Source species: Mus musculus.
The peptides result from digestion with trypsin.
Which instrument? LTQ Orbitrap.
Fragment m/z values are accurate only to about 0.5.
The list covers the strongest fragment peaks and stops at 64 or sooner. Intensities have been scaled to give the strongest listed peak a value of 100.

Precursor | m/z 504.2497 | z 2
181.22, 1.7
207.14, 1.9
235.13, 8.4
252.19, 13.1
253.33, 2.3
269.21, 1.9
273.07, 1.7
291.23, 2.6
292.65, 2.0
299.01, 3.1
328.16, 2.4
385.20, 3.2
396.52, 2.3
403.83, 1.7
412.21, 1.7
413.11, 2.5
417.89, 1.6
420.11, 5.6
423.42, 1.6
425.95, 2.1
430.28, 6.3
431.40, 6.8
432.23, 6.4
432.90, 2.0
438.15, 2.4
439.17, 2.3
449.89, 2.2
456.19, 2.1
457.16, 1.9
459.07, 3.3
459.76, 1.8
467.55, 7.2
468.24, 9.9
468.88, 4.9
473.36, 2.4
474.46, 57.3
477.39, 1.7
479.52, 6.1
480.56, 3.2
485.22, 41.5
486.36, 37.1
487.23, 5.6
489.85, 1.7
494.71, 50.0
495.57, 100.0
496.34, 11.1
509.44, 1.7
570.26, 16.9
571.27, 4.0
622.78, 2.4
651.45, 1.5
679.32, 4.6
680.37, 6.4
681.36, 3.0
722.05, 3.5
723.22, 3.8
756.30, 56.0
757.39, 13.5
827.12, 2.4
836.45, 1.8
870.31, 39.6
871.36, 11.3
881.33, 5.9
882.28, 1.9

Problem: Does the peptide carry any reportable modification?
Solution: Yes, it has a heavy SILAC label on R8.

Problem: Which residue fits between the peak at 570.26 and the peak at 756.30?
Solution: Taking the difference yields 186.04, in agreement with tryptophan (W), residue mass 186.08.

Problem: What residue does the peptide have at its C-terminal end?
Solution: The residue is arginine (R).

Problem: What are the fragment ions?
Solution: 328.16: y2, 385.20: y3, 570.26: y5, 756.30: y6, 870.31: y7, 252.19: b2, 438.15: b3, 680.37: b6, 235.13: b2-NH3, 420.11: b3-H2O, 495.57: precursor-H2O^2+, 571.27: y5 M+1, 681.36: b6 M+1, 757.39: y6 M+1, 871.36: y7 M+1

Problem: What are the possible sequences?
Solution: HNWGQGFR[Label:13C(6)] (prob. 99%)

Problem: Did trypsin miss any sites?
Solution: Zero missed sites.

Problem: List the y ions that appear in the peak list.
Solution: y2, y3, y5, y6 and y7.